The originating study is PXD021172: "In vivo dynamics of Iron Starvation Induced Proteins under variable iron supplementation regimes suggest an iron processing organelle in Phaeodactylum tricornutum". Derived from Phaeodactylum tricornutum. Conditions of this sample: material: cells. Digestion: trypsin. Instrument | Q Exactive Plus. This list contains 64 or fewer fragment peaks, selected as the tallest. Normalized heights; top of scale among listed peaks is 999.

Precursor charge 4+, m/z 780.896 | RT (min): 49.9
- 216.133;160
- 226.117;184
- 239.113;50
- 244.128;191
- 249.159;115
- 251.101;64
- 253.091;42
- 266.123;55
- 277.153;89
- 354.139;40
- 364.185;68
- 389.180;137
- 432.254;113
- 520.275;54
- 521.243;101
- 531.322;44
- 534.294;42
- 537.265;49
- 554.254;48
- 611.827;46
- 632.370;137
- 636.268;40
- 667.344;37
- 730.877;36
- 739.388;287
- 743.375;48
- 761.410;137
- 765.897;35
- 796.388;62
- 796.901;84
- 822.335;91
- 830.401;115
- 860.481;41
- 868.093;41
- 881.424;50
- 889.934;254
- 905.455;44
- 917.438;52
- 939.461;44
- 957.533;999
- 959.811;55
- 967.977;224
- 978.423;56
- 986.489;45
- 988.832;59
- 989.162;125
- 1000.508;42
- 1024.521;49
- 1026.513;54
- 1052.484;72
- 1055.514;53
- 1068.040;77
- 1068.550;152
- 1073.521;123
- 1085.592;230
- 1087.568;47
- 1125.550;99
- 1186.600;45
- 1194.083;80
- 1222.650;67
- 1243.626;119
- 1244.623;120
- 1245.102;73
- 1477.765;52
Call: [Carbamidomethyl]-VSYILTHDSIGVGEDGPTHQPVETVSGLR
Reliability: 0.75
Marked peaks: 216.133 a2; 226.117 b2-18; 239.113 internal TH; 244.128 b2; 249.159 internal YI-28; 251.101 internal SY; 253.091 internal HD; 266.123 internal HQ; 277.153 internal YI; 354.139 internal THD; 364.185 internal SYI; 389.180 b3-18; 432.254 y4; 520.275 b4; 531.322 y5; 534.294 y10-18^2; 537.265 b9^2; 611.827 y11^2; 632.370 y6; 730.877 y14-17^2; 739.388 y14^2; 761.410 y7; 796.388 y23^3; 796.901 y15^2; 830.401 b23^3; 860.481 y8; 881.424 y17-17^2; 889.934 y17^2; 905.455 y26^3; 939.461 y18^2; 957.533 y9; 959.811 y27^3; 967.977 y19^2; 986.489 b8; 988.832 y28^3; 989.162 y28^3 iso1; 1024.521 y20^2; 1055.514 b9-18; 1068.040 y21^2; 1068.550 y21^2 iso1; 1073.521 b9; 1085.592 y10; 1125.550 y22^2; 1186.600 b10; 1194.083 y23^2; 1222.650 y11; 1243.626 b11; 1244.623 b11 iso1; 1245.102 b23^2; 1477.765 y14